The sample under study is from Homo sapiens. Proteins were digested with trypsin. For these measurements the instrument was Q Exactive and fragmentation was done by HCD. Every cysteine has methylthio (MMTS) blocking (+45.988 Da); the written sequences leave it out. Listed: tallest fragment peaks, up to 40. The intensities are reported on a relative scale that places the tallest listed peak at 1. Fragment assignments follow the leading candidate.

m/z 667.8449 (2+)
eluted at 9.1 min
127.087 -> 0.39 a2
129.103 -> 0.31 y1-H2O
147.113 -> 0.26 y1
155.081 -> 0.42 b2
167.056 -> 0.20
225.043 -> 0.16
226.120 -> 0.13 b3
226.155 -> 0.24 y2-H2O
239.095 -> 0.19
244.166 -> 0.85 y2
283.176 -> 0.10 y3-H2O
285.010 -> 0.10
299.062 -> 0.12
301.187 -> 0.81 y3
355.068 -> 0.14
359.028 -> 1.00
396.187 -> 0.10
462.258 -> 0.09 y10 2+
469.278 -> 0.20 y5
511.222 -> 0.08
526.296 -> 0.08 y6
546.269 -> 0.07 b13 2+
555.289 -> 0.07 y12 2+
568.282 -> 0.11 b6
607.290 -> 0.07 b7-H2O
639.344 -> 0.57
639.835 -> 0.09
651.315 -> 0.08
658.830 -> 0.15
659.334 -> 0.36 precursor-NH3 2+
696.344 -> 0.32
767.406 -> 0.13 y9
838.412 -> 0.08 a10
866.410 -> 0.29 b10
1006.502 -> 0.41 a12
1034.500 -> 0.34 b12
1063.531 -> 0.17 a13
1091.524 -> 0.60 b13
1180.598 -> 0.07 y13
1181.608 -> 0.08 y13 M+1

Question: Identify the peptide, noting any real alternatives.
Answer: GPAGERGSPGPAGPK - 99%

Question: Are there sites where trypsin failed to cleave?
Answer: 1, namely after R6.